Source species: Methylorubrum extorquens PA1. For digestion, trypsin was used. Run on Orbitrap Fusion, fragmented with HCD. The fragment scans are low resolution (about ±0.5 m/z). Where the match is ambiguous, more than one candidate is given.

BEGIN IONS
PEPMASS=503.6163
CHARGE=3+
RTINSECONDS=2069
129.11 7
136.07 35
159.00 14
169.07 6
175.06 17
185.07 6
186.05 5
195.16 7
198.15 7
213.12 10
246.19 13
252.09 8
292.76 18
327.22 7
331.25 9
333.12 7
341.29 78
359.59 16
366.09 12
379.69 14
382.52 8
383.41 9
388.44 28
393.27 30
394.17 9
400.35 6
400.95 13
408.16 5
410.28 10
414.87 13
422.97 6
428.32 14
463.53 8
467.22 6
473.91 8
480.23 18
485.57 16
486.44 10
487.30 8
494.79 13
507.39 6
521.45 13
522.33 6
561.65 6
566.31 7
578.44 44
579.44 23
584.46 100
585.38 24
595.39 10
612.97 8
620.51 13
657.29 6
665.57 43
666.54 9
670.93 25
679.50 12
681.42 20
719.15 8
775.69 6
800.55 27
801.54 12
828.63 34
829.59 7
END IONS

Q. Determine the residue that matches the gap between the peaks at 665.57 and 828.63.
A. Gap 163.06: tyrosine (Y), residue mass 163.06.

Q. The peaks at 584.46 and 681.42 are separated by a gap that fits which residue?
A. Here the gap is 96.96, a match for proline (P) with its residue mass of 97.05.

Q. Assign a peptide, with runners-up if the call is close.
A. LIRPANYPPGTPGR, 99%

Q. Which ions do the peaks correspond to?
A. 136.07: imm Y, 175.06: y1, 292.76: y6²⁺, 341.29: y7²⁺, 383.41: b3, 414.87: b7²⁺, 422.97: y8²⁺, 463.53: b8²⁺, 480.23: b4 or y9²⁺, 566.31: y6-H2O, 584.46: y6, 585.38: y6 isotope, 665.57: b6, 666.54: b6 isotope, 681.42: y7, 828.63: b7, 829.59: b7 isotope

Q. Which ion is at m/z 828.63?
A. The peak at m/z 828.63 is b7: the first 7 residues (LIRPANY), charge 1+.

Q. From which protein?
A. TIGR00282 family metallophosphoesterase (KEC54_13265, A0AAX3WLG8), residues 85 to 98 (other genes whose proteins hold it: 2).